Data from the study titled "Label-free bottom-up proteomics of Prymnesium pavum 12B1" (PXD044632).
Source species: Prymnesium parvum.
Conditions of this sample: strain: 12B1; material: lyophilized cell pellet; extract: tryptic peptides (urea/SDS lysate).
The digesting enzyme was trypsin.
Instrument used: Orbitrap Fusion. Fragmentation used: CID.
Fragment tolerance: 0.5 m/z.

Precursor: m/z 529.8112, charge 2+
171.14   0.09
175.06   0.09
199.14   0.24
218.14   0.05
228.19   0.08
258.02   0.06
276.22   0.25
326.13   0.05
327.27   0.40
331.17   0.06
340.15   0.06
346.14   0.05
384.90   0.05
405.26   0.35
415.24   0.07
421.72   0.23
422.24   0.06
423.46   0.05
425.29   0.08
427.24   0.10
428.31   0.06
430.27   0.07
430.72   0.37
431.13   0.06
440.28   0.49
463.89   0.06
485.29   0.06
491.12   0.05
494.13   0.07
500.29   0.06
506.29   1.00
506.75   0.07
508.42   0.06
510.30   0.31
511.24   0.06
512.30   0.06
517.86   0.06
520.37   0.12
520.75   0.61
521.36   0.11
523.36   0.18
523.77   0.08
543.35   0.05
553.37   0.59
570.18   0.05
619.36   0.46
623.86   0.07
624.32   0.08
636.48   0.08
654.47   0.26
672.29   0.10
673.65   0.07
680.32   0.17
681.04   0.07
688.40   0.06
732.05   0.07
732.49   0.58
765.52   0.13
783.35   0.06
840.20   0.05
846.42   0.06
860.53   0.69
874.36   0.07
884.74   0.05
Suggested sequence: VVQLLTETR (99%)
Modifications: none
Chemical formula: C46H83N13O15
Bonds covered: 7 of 8
Protein: Peptidase M16C associated domain-containing protein (AB1Y20_010073, A0AB34K3E1)
Location: 730-738
Measured neutral mass: 1057.608 Da
Residues whose order the peaks leave open: none
Peak annotations:
| m/z | ion |
|---|---|
| 171.14 | a2 |
| 175.06 | y1 |
| 199.14 | b2 |
| 276.22 | y2 |
| 327.27 | b3 |
| 405.26 | y3 |
| 430.72 | y7++ |
| 440.28 | b4 |
| 506.29 | y4 |
| 520.75 | precursor-H2O++ |
| 553.37 | b5 |
| 619.36 | y5 |
| 636.48 | b6-H2O |
| 654.47 | b6 |
| 732.49 | y6 |
| 765.52 | b7-H2O |
| 860.53 | y7 |